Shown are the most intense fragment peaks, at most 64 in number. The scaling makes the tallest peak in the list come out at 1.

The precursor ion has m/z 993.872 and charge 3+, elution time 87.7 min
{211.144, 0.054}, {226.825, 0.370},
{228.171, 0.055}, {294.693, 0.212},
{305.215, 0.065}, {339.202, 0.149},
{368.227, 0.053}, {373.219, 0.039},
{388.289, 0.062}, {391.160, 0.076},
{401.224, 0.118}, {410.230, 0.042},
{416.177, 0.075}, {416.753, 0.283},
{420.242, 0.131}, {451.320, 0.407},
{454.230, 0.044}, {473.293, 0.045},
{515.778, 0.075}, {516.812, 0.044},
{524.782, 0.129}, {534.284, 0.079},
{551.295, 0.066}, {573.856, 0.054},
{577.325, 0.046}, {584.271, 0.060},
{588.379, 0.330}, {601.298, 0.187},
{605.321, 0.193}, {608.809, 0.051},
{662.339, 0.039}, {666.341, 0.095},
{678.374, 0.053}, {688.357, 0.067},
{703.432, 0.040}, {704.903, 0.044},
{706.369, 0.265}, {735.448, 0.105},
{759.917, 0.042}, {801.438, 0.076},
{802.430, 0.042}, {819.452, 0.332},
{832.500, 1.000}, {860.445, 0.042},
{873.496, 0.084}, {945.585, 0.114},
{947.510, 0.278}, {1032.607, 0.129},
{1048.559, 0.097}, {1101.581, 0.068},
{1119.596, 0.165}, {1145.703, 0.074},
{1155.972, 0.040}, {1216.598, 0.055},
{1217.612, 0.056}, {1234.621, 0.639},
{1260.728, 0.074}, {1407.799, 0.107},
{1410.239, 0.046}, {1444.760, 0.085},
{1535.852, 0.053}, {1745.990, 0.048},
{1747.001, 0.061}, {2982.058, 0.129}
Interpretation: [TMTpro]-DNATLQTADPLQFDLSLPFHK[TMTpro]
Confidence in the match: high
Mods: a TMTpro tag on the N-terminus and a TMTpro tag on K21 | Elemental formula: C123[13C]14H213N29[15N]4O40 | Calculated mass: 2978.5999 Da | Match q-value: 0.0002 | From protein: Putative serine/threonine protein phosphatase (Bd2641, Q6MJX5) | Protein positions: 439-459 | Species: Bdellovibrio bacteriovorus | Neutral mass: 2978.594 Da
Peak assignments:
{211.144, 0.054} = int(PL), {226.825, 0.370} = unassigned,
{228.171, 0.055} = unassigned, {294.693, 0.212} = y2^2+,
{305.215, 0.065} = tag ion, {339.202, 0.149} = int(PLQ),
{368.227, 0.053} = y3^2+, {373.219, 0.039} = unassigned,
{388.289, 0.062} = unassigned, {391.160, 0.076} = int(QFD),
{401.224, 0.118} = unassigned, {410.230, 0.042} = unassigned,
{416.177, 0.075} = int(QTAD), {416.753, 0.283} = y4^2+,
{420.242, 0.131} = b1, {451.320, 0.407} = y1,
{454.230, 0.044} = int(DPLQ), {473.293, 0.045} = y5^2+,
{515.778, 0.075} = unassigned, {516.812, 0.044} = y6^2+,
{524.782, 0.129} = unassigned, {534.284, 0.079} = b2,
{551.295, 0.066} = unassigned, {573.856, 0.054} = unassigned,
{577.325, 0.046} = a3, {584.271, 0.060} = unassigned,
{588.379, 0.330} = y2, {601.298, 0.187} = int(PLQFD),
{605.321, 0.193} = b3, {608.809, 0.051} = unassigned,
{662.339, 0.039} = unassigned, {666.341, 0.095} = unassigned,
{678.374, 0.053} = a4, {688.357, 0.067} = b4-H2O,
{703.432, 0.040} = unassigned, {704.903, 0.044} = unassigned,
{706.369, 0.265} = b4, {735.448, 0.105} = y3,
{759.917, 0.042} = y10-NH3^2+, {801.438, 0.076} = b5-H2O,
{802.430, 0.042} = b5-NH3, {819.452, 0.332} = b5,
{832.500, 1.000} = y4, {860.445, 0.042} = unassigned,
{873.496, 0.084} = y12^2+, {945.585, 0.114} = y5,
{947.510, 0.278} = b6, {1032.607, 0.129} = y6,
{1048.559, 0.097} = b7, {1101.581, 0.068} = b8-H2O,
{1119.596, 0.165} = b8, {1145.703, 0.074} = y7,
{1155.972, 0.040} = unassigned, {1216.598, 0.055} = unassigned,
{1217.612, 0.056} = unassigned, {1234.621, 0.639} = b9,
{1260.728, 0.074} = y8, {1407.799, 0.107} = y9,
{1410.239, 0.046} = unassigned, {1444.760, 0.085} = b11,
{1535.852, 0.053} = y10, {1745.990, 0.048} = y12,
{1747.001, 0.061} = y12 13C, {2982.058, 0.129} = unassigned

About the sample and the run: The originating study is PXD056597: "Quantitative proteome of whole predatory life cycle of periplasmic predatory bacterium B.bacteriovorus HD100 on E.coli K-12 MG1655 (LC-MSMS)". Organism(s): Bdellovibrio bacteriovorus HD100. The study measures the proteome of the predatory bacterium Bdellovibrio bacteriovorus HD100 across its whole predatory life cycle on Escherichia coli K-12 MG1655 prey, sampling from 15 min to 7 h after mixing, plus attack-phase predator and prey-only controls. Each biological replicate (five in total) was TMTpro 18-plex labelled with a pooled reference, then fractionated at high pH before LC-MS/MS. Proteins were proteolysed with trypsin. These spectra were measured on Orbitrap Fusion Lumos.